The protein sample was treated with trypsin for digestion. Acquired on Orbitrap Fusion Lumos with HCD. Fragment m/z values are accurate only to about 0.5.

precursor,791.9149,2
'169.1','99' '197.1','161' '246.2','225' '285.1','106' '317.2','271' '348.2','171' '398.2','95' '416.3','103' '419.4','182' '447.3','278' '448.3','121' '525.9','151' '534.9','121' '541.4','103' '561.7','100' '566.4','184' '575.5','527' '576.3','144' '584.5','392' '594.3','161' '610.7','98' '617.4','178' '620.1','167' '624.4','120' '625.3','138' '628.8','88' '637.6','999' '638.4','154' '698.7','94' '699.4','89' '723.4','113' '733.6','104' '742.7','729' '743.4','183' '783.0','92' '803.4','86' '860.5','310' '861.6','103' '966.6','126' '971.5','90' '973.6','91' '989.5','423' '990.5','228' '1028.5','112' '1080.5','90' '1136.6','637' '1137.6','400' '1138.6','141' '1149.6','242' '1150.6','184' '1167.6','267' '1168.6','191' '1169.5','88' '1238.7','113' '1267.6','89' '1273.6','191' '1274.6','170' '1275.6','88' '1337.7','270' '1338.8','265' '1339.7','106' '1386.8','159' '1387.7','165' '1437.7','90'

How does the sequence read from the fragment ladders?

The neutral mass of the precursor (m/z 791.9149, 2+) is 1581.815 Da.

From a start of water plus a proton (19.018), the y ions read from the C-terminal end:
y2 246.2: +227.2 = possibly A + R, or K/Q + V, or L/I + N
y3 317.2: +71.0 = A
y4 416.3: +99.1 = V
y6 617.4: +201.1 = possibly N + S
y(n) 803.4: +186.0 = possibly W, or A + D, or E + G, or S + V
y(n) 860.5: +57.1 = G
y(n) 989.5: +129.0 = E
y(n) 1136.6: +147.1 = F
y(n) 1273.6: +137.0 = H
y(n) 1386.8: +113.2 = L/I
From the last y ion up to MH+: 196.0 = possibly P + V

b ions, from the N-terminus, starting at a proton (1.007):
b2 197.1: +196.1 = possibly P + V
b4 447.3: +250.2 = possibly C + F, or C + M(+15.99), or H + L/I, or S + Y
b5 594.3: +147.0 = F
b6 723.4: +129.1 = E
b(n) 966.6: +243.2 = possibly D + K/Q, or E + N, or G + W, or R + S
b(n) 1080.5: +113.9 = N
b(n) 1167.6: +87.1 = S
b(n) 1337.7: +170.1 = possibly A + V, or G + L/I
MH+ minus water minus the last b ion: 227.1 = possibly A + R, or K/Q + V, or L/I + N

That gives <gap 196.1>LHFEG<gap 186.0>NSVA<gap 227.2>; these steps do not settle the rest. L = Leu or Ile.

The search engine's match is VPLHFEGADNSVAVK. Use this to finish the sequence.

VP accounts for the 196.1 gap (calc. 196.121).
AD accounts for the 186.0 gap (calc. 186.064).
VK accounts for the 227.2 gap (calc. 227.163).
Its calculated mass is 1581.815 Da, and the precursor gives 1581.815.

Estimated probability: 99%
Annotation:
* 169.1 = a2
* 197.1 = b2
* 246.2 = y2
* 317.2 = y3
* 416.3 = y4
* 419.4 = a4
* 447.3 = b4
* 566.4 = a5
* 575.5 = b11-H2O 2+
* 584.5 = b11 2+
* 594.3 = b5
* 617.4 = y6
* 637.6 = y12 2+
* 723.4 = b6
* 742.7 = y14 2+
* 783.0 = precursor-H2O 2+
* 803.4 = y8
* 860.5 = y9
* 861.6 = y9 isotope
* 966.6 = b9
* 971.5 = y10-H2O
* 989.5 = y10
* 990.5 = y10 isotope
* 1080.5 = b10
* 1136.6 = y11
* 1137.6 = y11 isotope
* 1149.6 = b11-H2O
* 1167.6 = b11
* 1168.6 = b11 isotope
* 1238.7 = a12
* 1273.6 = y12
* 1274.6 = y12 isotope
* 1337.7 = b13
* 1338.8 = b13 isotope
* 1386.8 = y13
* 1387.7 = y13 isotope